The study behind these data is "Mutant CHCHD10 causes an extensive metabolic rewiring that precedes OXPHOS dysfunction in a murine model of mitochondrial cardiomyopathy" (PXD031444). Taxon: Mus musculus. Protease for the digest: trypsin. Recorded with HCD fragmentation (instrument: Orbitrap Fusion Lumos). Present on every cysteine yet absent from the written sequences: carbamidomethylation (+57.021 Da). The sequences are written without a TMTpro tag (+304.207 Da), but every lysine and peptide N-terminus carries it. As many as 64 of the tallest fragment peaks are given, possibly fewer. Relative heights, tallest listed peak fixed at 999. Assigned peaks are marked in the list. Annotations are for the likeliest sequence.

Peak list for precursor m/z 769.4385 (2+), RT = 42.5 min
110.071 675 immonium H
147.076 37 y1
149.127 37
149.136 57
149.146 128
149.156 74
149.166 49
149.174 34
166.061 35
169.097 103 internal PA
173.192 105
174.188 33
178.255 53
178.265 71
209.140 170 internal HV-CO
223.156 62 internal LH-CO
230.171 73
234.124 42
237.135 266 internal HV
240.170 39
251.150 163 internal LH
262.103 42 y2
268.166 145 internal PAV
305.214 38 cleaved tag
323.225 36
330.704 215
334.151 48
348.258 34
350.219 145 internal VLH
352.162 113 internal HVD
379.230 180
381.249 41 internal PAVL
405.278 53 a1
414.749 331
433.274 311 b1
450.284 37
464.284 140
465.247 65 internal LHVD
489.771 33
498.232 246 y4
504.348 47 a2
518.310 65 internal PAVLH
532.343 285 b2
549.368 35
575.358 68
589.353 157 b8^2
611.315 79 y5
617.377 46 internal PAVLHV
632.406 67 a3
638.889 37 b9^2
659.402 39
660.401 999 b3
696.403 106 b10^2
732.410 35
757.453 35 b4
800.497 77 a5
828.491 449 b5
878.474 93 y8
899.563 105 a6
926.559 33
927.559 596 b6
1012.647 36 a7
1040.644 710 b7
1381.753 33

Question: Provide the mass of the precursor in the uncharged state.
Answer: Take the m/z, subtract 1.00728, multiply what remains by 2, and you get 1536.862 Da.

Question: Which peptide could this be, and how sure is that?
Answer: QVQPAVLHVDQ 0.99